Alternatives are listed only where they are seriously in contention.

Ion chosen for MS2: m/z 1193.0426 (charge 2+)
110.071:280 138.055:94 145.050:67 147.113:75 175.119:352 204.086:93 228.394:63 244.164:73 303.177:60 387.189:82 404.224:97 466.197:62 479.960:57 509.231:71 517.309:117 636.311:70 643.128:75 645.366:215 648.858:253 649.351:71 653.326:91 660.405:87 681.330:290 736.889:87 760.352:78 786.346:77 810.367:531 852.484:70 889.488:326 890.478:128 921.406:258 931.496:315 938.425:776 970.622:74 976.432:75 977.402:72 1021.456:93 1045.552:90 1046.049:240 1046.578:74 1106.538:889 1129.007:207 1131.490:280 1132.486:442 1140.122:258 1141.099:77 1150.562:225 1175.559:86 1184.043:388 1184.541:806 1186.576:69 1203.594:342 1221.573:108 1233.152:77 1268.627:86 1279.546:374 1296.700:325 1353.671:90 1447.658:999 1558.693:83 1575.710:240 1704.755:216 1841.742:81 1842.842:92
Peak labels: immonium H 110.071, y1 175.119, y2 303.177, y3 404.224, y4 517.309, y6 645.366, b6 681.330, b7 810.367, y8 889.488, y16^2 921.406, b8 938.425, y17-H2O^2 976.432, y10 1106.538, y20^2 1129.007, prec-H2O^2 1184.043, prec-NH3^2 1184.541, y11 1221.573, b11 1279.546, y13 1447.658, y14-NH3 1558.693, y14 1575.710, y15 1704.755
Possible sequences:
#1 KSEAQHEQPEDGC[Carbamidomethyl]PFGALTQR (0.99)
Chemical formula: C99H153N31O36S
Precursor mass error: -4.6 ppm
Matched intensity: 59%
Protein: Transcriptional adapter 3 (TADA3, O75528)
Organism: Homo sapiens
Observed mass: 2384.071 Da

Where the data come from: Species of origin: Homo sapiens. Experimental condition: run type: fraction series; strain: HCCLM3; material: cells; health: hepatocellular carcinoma; method: Q Exactive, data-dependent LC-MS/MS. Fragmentation used: HCD.